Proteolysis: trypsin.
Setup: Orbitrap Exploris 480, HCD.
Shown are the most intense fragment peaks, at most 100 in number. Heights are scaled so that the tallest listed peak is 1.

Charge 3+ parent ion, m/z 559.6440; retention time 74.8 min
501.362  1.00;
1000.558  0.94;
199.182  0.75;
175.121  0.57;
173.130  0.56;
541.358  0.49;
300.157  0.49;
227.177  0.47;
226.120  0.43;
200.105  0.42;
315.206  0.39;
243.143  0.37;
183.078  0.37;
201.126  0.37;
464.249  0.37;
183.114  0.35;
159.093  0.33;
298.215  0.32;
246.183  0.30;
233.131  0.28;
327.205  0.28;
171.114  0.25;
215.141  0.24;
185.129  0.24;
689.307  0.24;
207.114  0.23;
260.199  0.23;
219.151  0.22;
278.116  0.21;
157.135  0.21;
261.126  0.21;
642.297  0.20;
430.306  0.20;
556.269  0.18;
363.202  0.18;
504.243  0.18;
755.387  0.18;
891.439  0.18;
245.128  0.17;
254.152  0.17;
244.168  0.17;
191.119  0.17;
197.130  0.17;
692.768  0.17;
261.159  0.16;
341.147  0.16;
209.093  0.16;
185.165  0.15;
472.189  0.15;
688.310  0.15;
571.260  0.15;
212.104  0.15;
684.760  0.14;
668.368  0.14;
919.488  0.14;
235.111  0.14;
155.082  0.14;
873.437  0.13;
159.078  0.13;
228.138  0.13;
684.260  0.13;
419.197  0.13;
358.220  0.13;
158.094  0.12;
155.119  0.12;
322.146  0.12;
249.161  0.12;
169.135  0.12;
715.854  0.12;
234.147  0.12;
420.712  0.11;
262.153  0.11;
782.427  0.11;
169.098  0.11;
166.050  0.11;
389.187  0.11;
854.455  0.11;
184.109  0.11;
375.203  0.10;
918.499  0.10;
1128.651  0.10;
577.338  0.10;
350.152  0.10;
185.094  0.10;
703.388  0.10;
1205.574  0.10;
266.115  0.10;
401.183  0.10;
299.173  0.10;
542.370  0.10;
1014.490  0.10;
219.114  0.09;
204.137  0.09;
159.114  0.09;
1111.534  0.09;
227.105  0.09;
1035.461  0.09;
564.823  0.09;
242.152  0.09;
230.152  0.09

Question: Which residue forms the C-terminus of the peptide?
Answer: That is lysine (K).

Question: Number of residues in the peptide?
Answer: A total of 15 residues.

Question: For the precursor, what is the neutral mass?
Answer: 1675.910 Da, where the mass equals 3 times (m/z − 1.00728).

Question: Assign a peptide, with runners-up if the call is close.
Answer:
1. ISAYNKPNEMVALVK (prob. 99%)

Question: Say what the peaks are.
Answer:
y2: 246.183
y4: 430.306
y9: 1000.558
y10: 1128.651
y10^2: 564.823
y12^2: 703.388
y14^2: 782.427
b2: 201.126
b2-H2O: 183.114
b3-H2O: 254.152
a2: 173.130
a3: 244.168

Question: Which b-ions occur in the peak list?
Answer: b2.